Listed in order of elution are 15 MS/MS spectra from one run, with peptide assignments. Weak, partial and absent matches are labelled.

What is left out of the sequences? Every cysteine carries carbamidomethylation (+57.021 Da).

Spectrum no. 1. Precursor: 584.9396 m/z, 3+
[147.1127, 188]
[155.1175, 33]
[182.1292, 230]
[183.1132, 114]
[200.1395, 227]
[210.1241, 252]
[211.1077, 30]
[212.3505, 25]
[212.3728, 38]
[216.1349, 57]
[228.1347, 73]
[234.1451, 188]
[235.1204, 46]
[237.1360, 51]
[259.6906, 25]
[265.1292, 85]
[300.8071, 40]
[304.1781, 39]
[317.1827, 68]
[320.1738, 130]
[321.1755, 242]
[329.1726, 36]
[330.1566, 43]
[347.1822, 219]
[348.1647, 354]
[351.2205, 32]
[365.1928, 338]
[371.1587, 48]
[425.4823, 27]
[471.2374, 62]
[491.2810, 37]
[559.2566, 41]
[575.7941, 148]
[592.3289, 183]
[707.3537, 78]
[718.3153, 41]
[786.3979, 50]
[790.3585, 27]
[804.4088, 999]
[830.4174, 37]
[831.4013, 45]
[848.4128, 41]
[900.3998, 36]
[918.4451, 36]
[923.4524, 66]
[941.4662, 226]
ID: no confident match
Neutral mass: 1751.797 Da
Some peaks fit a peptide that may have been co-isolated: QVHPDTGISSK, 2+, precursor 584.80. Ions: y1 147.1127, b2 228.1347, y2 234.1451, y3 321.1755, b3 365.1928, y5 491.2810, y6 592.3289, y7 707.3537, y8 804.4088, y9 941.4662

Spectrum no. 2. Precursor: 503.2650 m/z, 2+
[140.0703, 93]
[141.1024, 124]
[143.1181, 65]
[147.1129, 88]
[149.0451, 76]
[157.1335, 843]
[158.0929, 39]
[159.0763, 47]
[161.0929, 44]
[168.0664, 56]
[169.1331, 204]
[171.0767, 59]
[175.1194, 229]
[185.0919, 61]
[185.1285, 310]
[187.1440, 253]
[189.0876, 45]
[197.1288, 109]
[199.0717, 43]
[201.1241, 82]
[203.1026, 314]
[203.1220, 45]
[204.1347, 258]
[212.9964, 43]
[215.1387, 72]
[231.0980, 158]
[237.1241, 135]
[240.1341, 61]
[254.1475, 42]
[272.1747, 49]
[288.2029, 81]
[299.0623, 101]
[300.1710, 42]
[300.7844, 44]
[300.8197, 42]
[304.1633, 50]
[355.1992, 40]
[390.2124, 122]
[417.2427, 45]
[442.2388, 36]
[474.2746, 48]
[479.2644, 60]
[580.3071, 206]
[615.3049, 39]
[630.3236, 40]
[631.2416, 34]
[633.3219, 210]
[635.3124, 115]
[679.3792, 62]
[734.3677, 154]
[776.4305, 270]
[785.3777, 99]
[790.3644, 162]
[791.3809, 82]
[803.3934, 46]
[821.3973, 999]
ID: ALSTESIER (prob. 99%)
Intensity explained: 52%
Bonds covered: 6 of 8
Neutral mass: 1004.515 Da
Fragment ions:
* 157.1335 = a2
* 158.0929 = y1-NH3
* 161.0929 = internal ST-CO
* 171.0767 = internal ST-H2O
* 175.1194 = y1
* 185.1285 = b2
* 189.0876 = internal ST
* 201.1241 = internal LS
* 203.1026 = internal TE-CO
* 231.0980 = internal TE
* 254.1475 = b3-H2O
* 304.1633 = y2
* 355.1992 = b4-H2O
* 417.2427 = y3
* 615.3049 = y5-H2O
* 633.3219 = y5
* 734.3677 = y6
* 803.3934 = y7-H2O
* 821.3973 = y7

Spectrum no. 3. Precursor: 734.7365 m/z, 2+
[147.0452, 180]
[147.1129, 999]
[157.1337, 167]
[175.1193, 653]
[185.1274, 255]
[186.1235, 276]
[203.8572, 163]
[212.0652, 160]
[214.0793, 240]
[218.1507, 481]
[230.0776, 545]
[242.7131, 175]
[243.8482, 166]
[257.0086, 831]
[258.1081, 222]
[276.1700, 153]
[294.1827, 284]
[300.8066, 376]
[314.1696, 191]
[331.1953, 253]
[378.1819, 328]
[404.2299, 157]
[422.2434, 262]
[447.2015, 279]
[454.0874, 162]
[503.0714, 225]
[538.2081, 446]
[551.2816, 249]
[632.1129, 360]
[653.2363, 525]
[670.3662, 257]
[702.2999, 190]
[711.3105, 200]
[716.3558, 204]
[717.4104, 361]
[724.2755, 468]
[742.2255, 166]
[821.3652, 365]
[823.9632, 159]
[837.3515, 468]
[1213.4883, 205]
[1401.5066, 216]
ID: none found
Neutral mass: 1467.458 Da

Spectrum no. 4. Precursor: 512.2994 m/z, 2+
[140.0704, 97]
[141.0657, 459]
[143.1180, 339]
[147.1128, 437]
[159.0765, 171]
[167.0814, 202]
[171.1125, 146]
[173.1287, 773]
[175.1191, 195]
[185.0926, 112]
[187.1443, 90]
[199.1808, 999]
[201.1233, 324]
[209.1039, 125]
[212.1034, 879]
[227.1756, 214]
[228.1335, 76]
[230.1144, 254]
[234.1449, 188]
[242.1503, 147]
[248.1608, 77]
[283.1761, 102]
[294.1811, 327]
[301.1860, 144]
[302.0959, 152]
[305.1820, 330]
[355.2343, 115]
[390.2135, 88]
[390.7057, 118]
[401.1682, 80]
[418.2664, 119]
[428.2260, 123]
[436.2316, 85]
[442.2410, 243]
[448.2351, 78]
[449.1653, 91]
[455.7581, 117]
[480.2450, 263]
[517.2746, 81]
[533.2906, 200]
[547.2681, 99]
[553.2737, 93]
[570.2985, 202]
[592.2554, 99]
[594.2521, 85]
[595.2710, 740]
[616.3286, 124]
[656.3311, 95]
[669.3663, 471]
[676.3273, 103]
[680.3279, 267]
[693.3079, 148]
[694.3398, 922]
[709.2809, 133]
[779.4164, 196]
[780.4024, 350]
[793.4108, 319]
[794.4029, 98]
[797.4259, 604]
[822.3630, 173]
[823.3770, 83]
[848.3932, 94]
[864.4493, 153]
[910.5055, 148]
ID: LLQQKEHK (prob. 50%); else anything else (prob. 50%)
Neutral mass: 1022.584 Da
Fragment ions:
* 147.1128 = y1
* 199.1808 = a2
* 227.1756 = b2
* 355.2343 = b3
* 390.2135 = y6-H2O++
* 390.7057 = y6-NH3++
* 455.7581 = y7++
* 669.3663 = y5
* 779.4164 = y6-H2O
* 780.4024 = y6-NH3
* 797.4259 = y6
* 910.5055 = y7

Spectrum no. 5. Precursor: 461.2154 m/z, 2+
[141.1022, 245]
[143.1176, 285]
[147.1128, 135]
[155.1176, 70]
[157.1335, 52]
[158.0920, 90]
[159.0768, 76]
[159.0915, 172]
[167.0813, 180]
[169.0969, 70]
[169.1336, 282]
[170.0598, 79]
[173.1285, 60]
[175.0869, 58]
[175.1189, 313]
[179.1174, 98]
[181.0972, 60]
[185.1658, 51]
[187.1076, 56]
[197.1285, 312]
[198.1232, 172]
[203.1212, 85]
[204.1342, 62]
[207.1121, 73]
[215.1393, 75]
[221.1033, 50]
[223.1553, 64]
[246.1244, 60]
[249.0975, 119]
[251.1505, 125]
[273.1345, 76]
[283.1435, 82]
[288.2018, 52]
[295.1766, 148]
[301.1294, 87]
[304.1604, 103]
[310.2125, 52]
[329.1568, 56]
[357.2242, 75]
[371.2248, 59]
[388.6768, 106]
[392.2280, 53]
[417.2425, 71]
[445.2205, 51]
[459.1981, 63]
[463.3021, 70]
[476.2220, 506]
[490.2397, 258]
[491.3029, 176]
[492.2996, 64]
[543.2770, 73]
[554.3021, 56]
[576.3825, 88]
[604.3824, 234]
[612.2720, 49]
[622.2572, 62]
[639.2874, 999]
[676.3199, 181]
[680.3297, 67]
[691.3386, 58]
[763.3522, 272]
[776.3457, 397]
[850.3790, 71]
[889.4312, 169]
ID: ASSWWER (prob. 99%)
Intensity explained: 18%
Bonds covered: 6 of 6
Neutral mass: 920.416 Da
Fragment ions:
* 158.0920 = y1-NH3
* 159.0768 = b2
* 159.0915 = imm(W)
* 175.1189 = y1
* 304.1604 = y2
* 490.2397 = y3
* 676.3199 = y4
* 763.3522 = y5
* 850.3790 = y6

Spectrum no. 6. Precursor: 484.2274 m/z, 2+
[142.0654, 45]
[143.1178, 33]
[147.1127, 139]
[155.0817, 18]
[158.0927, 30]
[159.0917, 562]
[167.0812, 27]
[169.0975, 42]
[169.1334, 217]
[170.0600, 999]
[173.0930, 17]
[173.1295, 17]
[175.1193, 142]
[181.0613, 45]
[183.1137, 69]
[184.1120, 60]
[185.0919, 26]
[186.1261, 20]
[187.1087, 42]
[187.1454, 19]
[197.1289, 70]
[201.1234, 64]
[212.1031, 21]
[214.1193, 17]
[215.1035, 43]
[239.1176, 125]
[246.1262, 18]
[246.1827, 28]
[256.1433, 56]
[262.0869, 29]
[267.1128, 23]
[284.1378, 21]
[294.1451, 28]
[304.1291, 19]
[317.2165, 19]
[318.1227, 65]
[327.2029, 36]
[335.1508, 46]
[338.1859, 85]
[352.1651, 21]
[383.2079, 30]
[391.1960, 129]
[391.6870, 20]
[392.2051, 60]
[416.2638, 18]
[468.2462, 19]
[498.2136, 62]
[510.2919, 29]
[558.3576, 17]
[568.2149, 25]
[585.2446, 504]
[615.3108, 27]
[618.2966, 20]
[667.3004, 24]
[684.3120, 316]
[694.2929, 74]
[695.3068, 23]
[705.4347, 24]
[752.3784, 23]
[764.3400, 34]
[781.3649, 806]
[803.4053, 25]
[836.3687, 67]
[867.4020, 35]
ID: WPVSYCR (prob. 99%)
Intensity explained: 53%
Bonds covered: 6 of 6
Neutral mass: 966.440 Da
Fragment ions:
* 158.0927 = y1-NH3
* 159.0917 = imm(W)
* 169.0975 = internal VS-H2O
* 169.1334 = internal PV-CO
* 175.1193 = y1
* 187.1087 = internal VS
* 197.1289 = internal PV
* 256.1433 = a2
* 284.1378 = b2
* 318.1227 = y2-NH3
* 335.1508 = y2
* 383.2079 = b3
* 498.2136 = y3
* 568.2149 = y4-NH3
* 585.2446 = y4
* 684.3120 = y5
* 764.3400 = y6-NH3
* 781.3649 = y6

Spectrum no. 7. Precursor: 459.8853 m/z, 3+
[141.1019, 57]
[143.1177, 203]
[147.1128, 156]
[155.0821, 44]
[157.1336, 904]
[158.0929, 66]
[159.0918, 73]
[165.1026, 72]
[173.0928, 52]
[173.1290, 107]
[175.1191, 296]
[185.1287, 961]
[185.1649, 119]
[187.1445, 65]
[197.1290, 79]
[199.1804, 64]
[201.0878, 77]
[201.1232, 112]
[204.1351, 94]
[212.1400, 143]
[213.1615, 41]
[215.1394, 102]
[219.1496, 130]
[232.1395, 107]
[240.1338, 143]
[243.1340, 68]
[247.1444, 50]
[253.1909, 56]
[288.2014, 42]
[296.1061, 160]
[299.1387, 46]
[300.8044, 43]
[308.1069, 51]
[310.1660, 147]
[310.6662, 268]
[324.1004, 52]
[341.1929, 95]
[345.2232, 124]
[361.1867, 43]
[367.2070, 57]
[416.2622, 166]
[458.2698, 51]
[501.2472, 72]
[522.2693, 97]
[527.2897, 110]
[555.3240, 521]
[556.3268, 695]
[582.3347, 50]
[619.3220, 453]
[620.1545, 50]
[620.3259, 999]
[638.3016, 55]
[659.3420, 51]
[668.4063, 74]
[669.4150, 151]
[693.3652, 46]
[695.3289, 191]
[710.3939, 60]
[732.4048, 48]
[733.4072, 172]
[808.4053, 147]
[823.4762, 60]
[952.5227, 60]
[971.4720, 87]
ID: VFCYLGHYYR (prob. 90%)
Intensity explained: 11%
Bonds covered: 7 of 9
Neutral mass: 1376.634 Da
Fragment ions:
* 158.0929 = y1-NH3
* 175.1191 = y1
* 219.1496 = a2
* 247.1444 = b2
* 501.2472 = y3
* 638.3016 = y4
* 695.3289 = y5
* 808.4053 = y6
* 971.4720 = y7

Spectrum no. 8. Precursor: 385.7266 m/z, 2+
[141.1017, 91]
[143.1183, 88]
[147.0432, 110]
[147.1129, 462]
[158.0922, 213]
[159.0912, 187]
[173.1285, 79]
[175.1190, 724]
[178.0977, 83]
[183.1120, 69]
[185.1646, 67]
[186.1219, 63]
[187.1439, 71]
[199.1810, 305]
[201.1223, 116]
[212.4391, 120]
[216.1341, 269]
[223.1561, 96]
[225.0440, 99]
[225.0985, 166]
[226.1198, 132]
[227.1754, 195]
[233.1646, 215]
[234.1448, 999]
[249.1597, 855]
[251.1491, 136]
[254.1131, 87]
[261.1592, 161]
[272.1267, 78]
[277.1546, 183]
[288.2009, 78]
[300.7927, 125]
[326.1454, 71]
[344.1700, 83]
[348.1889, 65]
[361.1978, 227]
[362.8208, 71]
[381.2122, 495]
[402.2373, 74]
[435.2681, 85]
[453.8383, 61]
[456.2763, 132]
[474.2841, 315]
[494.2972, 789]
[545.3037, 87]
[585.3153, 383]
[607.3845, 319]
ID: no confident match
Neutral mass: 769.439 Da

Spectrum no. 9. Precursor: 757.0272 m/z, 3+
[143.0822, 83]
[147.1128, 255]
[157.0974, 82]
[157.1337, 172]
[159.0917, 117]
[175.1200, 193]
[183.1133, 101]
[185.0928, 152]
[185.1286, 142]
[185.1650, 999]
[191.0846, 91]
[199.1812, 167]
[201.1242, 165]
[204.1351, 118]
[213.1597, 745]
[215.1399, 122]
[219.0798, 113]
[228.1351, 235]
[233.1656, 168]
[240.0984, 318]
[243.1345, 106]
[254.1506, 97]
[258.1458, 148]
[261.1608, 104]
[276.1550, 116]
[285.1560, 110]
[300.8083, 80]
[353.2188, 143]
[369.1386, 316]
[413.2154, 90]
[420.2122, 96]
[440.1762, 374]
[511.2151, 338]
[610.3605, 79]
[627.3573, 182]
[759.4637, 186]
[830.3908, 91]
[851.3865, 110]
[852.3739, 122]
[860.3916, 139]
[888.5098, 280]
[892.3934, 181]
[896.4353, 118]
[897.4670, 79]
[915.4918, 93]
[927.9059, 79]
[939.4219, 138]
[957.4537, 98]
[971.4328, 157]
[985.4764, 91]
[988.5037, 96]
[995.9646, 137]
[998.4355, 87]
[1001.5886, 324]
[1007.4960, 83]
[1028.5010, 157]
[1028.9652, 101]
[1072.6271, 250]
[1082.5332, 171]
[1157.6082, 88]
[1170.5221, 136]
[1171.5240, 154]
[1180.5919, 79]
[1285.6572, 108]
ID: unassigned
Neutral mass: 2268.060 Da

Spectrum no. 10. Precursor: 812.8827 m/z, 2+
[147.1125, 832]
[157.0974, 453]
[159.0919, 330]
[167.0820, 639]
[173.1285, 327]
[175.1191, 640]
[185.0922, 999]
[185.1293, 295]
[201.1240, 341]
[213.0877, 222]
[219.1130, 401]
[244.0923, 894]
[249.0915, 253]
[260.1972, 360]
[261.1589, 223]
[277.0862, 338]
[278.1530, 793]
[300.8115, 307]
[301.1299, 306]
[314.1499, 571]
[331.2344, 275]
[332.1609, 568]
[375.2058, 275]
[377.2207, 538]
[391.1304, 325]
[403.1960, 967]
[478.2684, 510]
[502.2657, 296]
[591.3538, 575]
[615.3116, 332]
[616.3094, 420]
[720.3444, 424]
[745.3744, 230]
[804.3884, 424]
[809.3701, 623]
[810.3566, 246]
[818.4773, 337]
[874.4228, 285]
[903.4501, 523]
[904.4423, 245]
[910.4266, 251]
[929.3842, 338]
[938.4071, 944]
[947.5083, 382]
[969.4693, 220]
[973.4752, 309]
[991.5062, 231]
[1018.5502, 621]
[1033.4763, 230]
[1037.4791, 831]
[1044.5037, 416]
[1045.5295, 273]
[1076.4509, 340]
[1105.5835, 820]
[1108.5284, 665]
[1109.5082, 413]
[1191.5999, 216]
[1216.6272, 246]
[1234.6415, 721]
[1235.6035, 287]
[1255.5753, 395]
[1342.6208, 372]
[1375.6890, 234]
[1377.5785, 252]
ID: AGDM(ox)ESAENILTVMK (prob. 99%)
Intensity explained: 31%
Bonds covered: 11 of 14
Neutral mass: 1623.751 Da
Fragment ions:
* 147.1125 = y1
* 244.0923 = b3
* 278.1530 = y2
* 314.1499 = internal TVM-H2O
* 332.1609 = internal TVM
* 377.2207 = y3
* 391.1304 = b4
* 478.2684 = y4
* 591.3538 = y5
* 818.4773 = y7
* 947.5083 = y8
* 1018.5502 = y9
* 1105.5835 = y10
* 1216.6272 = y11-H2O
* 1234.6415 = y11
Looks chimeric with: IAPSFAVESM(ox)EDALK, 2+, precursor 812.40. Ions: b2 185.1293, y2 260.1972, y3 331.2344, y7 809.3701, y8 938.4071, y9 1037.4791, y12 1342.6208

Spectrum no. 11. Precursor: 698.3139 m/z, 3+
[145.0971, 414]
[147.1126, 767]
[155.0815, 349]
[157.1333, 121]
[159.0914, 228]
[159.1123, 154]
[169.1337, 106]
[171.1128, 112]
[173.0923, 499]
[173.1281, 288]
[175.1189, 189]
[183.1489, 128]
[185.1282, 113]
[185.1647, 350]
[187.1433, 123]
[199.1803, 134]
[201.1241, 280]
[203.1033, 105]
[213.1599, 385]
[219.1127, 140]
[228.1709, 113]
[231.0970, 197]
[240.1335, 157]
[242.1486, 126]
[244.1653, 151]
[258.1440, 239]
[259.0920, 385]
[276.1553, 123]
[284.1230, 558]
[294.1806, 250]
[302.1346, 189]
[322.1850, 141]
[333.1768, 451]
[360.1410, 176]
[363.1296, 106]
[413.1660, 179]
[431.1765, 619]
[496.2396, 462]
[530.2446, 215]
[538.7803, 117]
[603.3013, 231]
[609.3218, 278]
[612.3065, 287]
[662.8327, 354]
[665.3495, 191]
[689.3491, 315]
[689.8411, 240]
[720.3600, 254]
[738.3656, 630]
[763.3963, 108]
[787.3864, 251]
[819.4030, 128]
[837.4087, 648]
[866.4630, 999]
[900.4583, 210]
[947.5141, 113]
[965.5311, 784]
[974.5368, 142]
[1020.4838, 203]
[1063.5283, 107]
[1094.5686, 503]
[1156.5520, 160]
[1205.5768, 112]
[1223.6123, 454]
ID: M(ox)SQYLENM(ox)NIGDTIEFR (prob. 90%)
Intensity explained: 11%
Bonds covered: 5 of 16
Neutral mass: 2091.920 Da
Fragment ions:
* 175.1189 = y1
* 322.1850 = y2
* 333.1768 = y5++
* 363.1296 = b3
* 665.3495 = y5
* 819.4030 = y7-H2O
* 837.4087 = y7

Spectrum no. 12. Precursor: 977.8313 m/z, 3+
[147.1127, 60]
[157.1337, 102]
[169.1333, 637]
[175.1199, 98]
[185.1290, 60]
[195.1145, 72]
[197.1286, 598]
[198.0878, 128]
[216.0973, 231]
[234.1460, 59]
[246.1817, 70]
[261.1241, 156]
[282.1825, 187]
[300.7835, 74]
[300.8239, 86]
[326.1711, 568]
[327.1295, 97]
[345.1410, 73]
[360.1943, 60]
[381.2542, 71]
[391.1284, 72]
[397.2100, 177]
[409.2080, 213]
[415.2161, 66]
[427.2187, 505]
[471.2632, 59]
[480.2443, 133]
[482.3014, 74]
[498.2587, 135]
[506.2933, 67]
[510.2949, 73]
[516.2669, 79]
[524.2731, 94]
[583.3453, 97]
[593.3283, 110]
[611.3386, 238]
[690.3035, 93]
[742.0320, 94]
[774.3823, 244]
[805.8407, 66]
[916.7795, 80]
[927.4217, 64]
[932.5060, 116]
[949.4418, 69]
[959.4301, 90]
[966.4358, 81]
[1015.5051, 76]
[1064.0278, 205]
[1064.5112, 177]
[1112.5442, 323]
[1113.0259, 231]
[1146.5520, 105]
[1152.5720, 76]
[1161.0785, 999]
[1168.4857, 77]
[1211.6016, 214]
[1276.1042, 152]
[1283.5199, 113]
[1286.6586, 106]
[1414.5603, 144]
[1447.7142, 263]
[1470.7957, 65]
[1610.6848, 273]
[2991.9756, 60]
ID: ALPVETPPPGPEDSLSTPRPVPGACFSR (prob. 90%)
Intensity explained: 42%
Bonds covered: 9 of 27
Neutral mass: 2930.472 Da
Fragment ions:
* 157.1337 = a2
* 175.1199 = y1
* 185.1290 = b2
* 282.1825 = b3
* 326.1711 = internal PVE
* 381.2542 = b4
* 427.2187 = internal PVET
* 482.3014 = a5
* 510.2949 = b5
* 524.2731 = internal PVETP
* 583.3453 = a6
* 593.3283 = b6-H2O
* 611.3386 = b6
* 1015.5051 = y19++
* 1064.0278 = y20++
* 1112.5442 = y21++
* 1152.5720 = y22-NH3++
* 1161.0785 = y22++
* 1211.6016 = y23++
* 1276.1042 = y24++

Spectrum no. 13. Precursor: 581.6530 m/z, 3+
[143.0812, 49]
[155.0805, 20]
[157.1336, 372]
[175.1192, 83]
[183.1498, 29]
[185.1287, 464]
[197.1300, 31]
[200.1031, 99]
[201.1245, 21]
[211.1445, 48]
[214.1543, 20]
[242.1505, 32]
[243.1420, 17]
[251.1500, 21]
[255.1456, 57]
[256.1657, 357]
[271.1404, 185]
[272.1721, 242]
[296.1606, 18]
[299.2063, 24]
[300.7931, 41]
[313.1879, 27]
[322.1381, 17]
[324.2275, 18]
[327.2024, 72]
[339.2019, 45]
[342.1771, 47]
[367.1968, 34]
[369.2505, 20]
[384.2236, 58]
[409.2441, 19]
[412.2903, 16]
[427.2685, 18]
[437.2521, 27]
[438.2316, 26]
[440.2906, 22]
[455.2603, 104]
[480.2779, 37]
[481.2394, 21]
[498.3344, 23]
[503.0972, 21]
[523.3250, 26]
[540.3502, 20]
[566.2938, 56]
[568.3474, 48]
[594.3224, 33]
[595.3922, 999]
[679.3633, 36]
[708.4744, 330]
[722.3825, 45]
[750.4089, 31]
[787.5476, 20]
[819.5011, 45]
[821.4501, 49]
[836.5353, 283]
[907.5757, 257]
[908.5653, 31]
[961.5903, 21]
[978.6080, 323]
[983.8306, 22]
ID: IHTELQLSAALEYVR (prob. 90%)
Intensity explained: 7%
Bonds covered: 9 of 14
Neutral mass: 1741.937 Da
Fragment ions:
* 175.1192 = y1
* 251.1500 = b2
* 367.1968 = y6-NH3++
* 437.2521 = y3
* 481.2394 = b4
* 566.2938 = y4
* 594.3224 = b5
* 722.3825 = b6
* 750.4089 = y6
* 821.4501 = y7
Looks chimeric with: ALAAQLPLIPR, 2+, precursor 581.87. Ions: b2 185.1287, b3 256.1657, y2 272.1721, b4 327.2024, b5 455.2603, b6 568.3474, y5 595.3922, y6 708.4744, y7 836.5353, y8 907.5757, y9 978.6080

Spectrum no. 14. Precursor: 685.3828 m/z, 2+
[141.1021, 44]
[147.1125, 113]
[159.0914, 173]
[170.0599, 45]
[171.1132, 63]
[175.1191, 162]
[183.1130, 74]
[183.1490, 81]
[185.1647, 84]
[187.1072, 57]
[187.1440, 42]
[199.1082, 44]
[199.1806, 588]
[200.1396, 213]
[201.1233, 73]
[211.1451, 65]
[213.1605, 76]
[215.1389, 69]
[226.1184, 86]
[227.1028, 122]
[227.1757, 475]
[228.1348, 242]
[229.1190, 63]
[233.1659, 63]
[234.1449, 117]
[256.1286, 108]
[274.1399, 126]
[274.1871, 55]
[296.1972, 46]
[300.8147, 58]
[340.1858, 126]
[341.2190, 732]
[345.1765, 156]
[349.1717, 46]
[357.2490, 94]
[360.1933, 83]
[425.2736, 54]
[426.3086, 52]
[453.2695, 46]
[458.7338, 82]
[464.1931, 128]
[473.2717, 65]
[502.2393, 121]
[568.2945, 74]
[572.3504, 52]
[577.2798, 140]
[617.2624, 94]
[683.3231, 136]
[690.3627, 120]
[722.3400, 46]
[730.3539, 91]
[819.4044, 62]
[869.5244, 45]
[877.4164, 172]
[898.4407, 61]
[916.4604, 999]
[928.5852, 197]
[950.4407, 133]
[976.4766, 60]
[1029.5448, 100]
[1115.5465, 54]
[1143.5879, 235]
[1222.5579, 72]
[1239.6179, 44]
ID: ILNLPELIDDSK (prob. 99%)
Intensity explained: 63%
Bonds covered: 10 of 11
Neutral mass: 1368.751 Da
Fragment ions:
* 147.1125 = y1
* 183.1490 = internal LP-CO
* 199.1082 = internal PE-CO
* 199.1806 = a2
* 200.1396 = internal LN-CO
* 201.1233 = internal ID-CO
* 211.1451 = internal LP
* 227.1028 = internal PE
* 227.1757 = b2
* 228.1348 = internal LN
* 229.1190 = internal ID
* 234.1449 = y2
* 340.1858 = internal LPE
* 341.2190 = b3
* 349.1717 = y3
* 453.2695 = internal LPEL
* 458.7338 = y8++
* 464.1931 = y4
* 568.2945 = internal PELID
* 577.2798 = y5
* 683.3231 = internal PELIDD
* 690.3627 = y6
* 819.4044 = y7
* 898.4407 = y8-H2O
* 916.4604 = y8
* 1029.5448 = y9
* 1143.5879 = y10

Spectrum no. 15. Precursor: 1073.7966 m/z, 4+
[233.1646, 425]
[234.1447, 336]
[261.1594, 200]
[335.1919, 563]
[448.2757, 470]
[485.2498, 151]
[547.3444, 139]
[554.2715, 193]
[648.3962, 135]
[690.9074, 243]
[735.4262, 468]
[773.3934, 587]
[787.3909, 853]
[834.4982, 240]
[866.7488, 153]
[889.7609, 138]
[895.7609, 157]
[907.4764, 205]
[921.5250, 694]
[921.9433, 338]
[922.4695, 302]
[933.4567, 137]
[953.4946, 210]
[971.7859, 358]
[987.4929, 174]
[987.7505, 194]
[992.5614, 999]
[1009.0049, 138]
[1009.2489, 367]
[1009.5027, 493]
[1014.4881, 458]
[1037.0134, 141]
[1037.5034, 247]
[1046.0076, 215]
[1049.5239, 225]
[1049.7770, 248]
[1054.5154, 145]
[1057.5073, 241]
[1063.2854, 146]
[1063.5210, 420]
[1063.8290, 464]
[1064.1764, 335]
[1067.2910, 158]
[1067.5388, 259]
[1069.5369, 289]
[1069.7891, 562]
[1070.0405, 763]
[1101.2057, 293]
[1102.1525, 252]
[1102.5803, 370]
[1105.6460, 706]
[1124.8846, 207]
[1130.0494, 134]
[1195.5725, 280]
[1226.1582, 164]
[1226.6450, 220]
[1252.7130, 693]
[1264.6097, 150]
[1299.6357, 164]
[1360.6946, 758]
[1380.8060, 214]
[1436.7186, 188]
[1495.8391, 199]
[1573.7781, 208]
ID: unknown
Neutral mass: 4291.157 Da

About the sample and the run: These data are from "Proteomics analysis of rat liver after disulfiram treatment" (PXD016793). The sample under study is from Rattus norvegicus. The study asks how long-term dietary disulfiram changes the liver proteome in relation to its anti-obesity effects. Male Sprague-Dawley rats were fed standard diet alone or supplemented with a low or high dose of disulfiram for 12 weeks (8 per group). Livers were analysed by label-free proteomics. Liver homogenized in sodium deoxycholate buffer, reduced/alkylated (TCEP, chloroacetamide), trypsin digested, SDB-RPS StageTip cleanup; nanoLC C18 120 min gradient, Q Exactive HF-X DDA top20 HCD positive mode; MaxQuant LFQ. Experimental condition: strain: Sprague-Dawley; material: liver; treatment: disulfiram; dose: 100 mg/kg body weight; medium: standard diet; time: 12 weeks. The digestion used trypsin. Fragmentation was done with HCD.